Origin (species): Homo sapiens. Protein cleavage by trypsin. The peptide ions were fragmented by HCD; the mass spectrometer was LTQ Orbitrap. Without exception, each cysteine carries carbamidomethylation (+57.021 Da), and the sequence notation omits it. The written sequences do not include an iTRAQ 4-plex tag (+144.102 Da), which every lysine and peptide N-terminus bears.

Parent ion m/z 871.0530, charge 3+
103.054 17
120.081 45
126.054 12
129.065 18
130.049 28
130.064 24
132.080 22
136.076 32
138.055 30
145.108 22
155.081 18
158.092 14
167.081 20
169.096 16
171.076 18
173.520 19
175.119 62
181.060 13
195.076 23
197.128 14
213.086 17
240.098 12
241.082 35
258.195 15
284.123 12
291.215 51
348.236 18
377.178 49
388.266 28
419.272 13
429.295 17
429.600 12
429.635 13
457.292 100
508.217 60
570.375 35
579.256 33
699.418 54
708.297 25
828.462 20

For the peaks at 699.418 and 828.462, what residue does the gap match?
The gap amounts to 129.044; the matching residue is glutamate (E) at residue mass 129.043.

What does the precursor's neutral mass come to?
It is 2610.137 Da, since (m/z − 1.00728) × 3 gives that value.

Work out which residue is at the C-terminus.
That is arginine (R).

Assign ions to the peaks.
175.12: y1 +R
377.18: y3 +SD
508.22: y4 +M
579.26: y5 +A
708.30: y6 +E
258.20: b1 +I
457.29: b3 +AQ
570.38: b4 +L
699.42: b5 +E
828.46: b6 +E
158.09: y1-NH3
429.30: a3
145.11: tag ion

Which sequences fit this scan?
1. IAQLEEELEEEQGNM[Oxidation]EAMSDR [90%]

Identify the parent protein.
Myosin-11 (MYH11, P35749), residues 1738 to 1758.

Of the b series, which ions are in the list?
b1, b3, b4, b5 and b6.

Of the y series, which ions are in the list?
y1, y3, y4, y5 and y6.